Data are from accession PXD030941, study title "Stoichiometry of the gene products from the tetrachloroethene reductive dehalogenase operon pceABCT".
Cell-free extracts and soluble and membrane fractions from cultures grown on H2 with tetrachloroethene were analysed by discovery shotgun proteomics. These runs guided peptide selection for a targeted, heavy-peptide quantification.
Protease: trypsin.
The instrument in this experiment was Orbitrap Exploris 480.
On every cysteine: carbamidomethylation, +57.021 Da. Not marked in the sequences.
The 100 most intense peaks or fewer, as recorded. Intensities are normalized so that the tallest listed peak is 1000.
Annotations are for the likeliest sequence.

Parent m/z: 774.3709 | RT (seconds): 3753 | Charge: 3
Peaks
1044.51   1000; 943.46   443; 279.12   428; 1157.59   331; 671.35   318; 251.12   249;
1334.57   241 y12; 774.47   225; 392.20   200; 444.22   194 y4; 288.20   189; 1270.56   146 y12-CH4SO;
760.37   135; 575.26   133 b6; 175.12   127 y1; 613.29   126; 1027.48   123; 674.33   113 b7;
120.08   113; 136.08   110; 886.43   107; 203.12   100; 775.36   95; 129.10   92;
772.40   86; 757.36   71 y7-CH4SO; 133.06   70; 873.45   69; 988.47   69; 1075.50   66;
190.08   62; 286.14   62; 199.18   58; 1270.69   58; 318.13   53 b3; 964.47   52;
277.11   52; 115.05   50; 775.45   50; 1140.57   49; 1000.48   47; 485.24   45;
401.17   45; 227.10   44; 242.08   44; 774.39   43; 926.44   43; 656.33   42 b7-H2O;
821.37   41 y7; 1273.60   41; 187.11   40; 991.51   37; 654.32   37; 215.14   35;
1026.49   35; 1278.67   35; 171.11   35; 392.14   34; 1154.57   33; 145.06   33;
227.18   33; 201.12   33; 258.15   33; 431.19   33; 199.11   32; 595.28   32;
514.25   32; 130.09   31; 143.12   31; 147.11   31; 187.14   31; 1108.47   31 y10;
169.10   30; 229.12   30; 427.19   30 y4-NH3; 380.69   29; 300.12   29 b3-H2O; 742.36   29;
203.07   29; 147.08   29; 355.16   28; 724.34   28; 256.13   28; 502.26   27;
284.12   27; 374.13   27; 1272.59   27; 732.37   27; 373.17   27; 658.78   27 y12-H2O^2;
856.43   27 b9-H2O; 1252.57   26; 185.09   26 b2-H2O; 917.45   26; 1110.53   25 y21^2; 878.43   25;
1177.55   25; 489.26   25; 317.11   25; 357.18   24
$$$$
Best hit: TTDVTGVVTLPEGTEM[Oxidation]VMPGDR
Confidence: fair, 80%
Alternative assignments: TTDVTGVVTLPEGTEMVM[Oxidation]PGDR [speculative, 10%]
Neutral mass: 2320.091 Da